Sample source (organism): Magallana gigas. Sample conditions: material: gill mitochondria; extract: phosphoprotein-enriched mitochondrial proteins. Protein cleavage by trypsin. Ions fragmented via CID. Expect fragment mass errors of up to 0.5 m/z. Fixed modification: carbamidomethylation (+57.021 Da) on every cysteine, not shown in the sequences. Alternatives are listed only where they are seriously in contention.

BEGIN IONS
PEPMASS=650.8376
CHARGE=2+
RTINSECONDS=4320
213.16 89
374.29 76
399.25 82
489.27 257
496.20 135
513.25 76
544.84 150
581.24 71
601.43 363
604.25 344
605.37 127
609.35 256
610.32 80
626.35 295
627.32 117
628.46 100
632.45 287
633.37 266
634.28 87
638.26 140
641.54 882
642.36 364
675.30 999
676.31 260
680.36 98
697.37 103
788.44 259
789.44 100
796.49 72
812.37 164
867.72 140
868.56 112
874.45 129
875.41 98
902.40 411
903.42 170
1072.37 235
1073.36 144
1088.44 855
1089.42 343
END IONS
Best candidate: VLGENIADN(deam)GGLK (near certain, 98%)
PTMs: deamidation on N9
Elemental formula: C55H93N15O21
Calculated mass: 1299.6670 Da
Error: -4.9 ppm
Share of listed intensity explained: 76%
Peak identities:
| m/z | ion |
|---|---|
| 374.29 | y4 |
| 489.27 | y5 +N(deam) |
| 604.25 | y6 +D |
| 675.30 | y7 +A |
| 788.44 | y8 +I |
| 902.40 | y9 +N |
| 1088.44 | y11 +GE |
| 544.84 | y11^2 |
| 601.43 | y12^2 +L |
| 213.16 | b2 +VL |
| 399.25 | b4 +GE |
| 513.25 | b5 +N |
| 626.35 | b6 +I |
| 697.37 | b7 +A |
| 812.37 | b8 +D |
| 496.20 | b5-17 |
| 609.35 | b6-17 |
| 680.36 | b7-17 |
| 641.54 | p-18^2 |
| 605.37 | y6 13C |
| 610.32 | b6-17 13C |
| 627.32 | b6 13C |
| 676.31 | y7 13C |
| 789.44 | y8 13C |
| 903.42 | y9 13C |
| 1089.42 | y11 13C |